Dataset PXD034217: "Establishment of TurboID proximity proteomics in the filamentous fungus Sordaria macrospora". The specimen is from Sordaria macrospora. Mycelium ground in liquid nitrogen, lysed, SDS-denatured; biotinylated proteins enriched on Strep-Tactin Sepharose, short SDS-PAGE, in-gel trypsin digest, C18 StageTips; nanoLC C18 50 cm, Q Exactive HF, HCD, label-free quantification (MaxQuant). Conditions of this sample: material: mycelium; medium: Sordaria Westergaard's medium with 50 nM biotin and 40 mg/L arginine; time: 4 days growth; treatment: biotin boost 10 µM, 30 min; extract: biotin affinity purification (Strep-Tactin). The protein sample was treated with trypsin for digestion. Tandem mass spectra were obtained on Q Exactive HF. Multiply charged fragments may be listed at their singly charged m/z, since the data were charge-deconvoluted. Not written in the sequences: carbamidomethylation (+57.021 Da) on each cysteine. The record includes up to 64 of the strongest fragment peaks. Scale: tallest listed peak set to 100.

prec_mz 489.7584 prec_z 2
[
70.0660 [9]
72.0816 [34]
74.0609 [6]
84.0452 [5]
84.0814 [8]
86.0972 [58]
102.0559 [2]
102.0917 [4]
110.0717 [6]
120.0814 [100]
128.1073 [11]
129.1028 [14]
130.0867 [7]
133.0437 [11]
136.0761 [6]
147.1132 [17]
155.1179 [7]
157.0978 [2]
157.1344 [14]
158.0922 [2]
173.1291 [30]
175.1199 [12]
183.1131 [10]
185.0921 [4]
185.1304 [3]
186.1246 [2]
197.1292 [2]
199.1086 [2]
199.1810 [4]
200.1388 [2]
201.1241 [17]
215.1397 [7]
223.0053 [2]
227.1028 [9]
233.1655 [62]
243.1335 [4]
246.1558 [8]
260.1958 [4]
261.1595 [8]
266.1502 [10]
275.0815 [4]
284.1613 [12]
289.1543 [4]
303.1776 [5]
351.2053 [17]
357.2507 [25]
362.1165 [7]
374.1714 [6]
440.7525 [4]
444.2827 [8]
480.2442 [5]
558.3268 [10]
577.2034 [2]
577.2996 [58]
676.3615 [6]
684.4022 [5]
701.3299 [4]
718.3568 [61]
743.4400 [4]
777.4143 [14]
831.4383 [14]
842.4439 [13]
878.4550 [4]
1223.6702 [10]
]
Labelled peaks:
mz,ion
147.1132,y(1)
260.1958,y(2)
357.2507,y(3)
444.2827,y(4)
558.3268,y(5)
718.3568,y(6)
831.4383,y(7)
261.1595,b(2)
129.1028,y(1)-H2O
130.0867,y(1)-NH3
701.3299,y(6)-NH3
233.1655,a(2)
157.0978,int SP-CO
185.0921,int SP
275.0815,int CN
362.1165,int CNS
70.0660,P immonium
84.0814,K-NH3 immonium
86.0972,L/I immonium
120.0814,F immonium
133.0437,C(cam) immonium
Top hit: FLCNSPLK [99%]
PTMs: only the fixed ones | Molecular formula: C44H71N11O12S | Calculated monoisotopic mass: 977.5004 Da | Precursor mass error: +1.8 ppm | Intensity explained: 53% | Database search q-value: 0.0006 | Protein match: arginyltransferase (SMACR_12593, A0A8S8ZGI7) | Protein's organism: Sordaria macrospora | Observed mass: 977.502 Da | Stretches of unproven order: none